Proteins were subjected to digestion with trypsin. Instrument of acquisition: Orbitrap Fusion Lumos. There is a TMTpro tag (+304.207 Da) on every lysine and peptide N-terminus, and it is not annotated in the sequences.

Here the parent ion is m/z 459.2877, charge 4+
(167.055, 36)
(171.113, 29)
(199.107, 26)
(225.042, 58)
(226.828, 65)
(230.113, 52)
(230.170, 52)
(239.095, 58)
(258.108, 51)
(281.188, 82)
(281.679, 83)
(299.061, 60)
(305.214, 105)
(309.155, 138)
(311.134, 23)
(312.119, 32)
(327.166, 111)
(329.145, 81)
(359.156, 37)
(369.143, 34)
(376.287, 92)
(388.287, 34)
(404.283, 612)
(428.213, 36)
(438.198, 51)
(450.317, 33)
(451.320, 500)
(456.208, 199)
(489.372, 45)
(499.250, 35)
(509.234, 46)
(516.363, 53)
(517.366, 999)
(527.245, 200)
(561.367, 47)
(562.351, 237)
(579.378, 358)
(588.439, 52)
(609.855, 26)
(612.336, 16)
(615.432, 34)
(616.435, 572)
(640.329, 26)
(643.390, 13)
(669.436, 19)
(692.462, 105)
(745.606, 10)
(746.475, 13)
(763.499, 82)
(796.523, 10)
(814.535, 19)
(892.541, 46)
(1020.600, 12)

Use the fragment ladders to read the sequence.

The uncharged mass of the precursor at m/z 459.2877 (4+) is 1833.122 Da.

The y series goes from the C-terminus, and its starting value is water plus a proton (19.018):
y1 451.320: +432.302 = K(+304.21)
y2 579.378: +128.058 = Q
y3 692.462: +113.084 = L/I
y4 763.499: +71.037 = A
y5 892.541: +129.042 = E
y6 1020.600: +128.059 = Q
What is left from the last y ion to MH+: 813.53 = a gap (residues unknown)

b ladder from the N-terminus, baseline proton = 1.007:
b1 404.283: +403.276 = V with the terminal +304.21
b2 517.366: +113.083 = L/I
b3 616.435: +99.069 = V
b5 814.535: +198.100 = a gap that could be P + T

That gives VLV[198.100 Da]QEALQK; these steps do not settle the rest. I and L are not distinguished.

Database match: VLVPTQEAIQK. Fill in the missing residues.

PT weighs 198.100, for the gap of 198.100.
The whole peptide comes to 1833.122 Da, against 1833.122 measured.

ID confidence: 0.99
Fragment assignments: y(1) (451.320), y(2) (579.378), y(3) (692.462), y(4) (763.499), y(5) (892.541), y(6) (1020.600), y(8)^2 (609.855), b(1) (404.283), b(2) (517.366), b(3) (616.435), b(5) (814.535), y(2)-18 (561.367), y(2)-17 (562.351), y(2)-17^2 (281.679), y(4)-17 (746.475), b(5)-18 (796.523), a(1) (376.287), a(2) (489.372), a(3) (588.439), PT-28 internal (171.113), PT internal (199.107), TQ internal (230.113), QE internal (258.108), PTQ-18 internal (309.155), QEA-18 internal (311.134), PTQ internal (327.166), QEA internal (329.145), TQE internal (359.156), PTQE internal (456.208), PTQEA internal (527.245), PTQEAI internal (640.329), intact tag (305.214)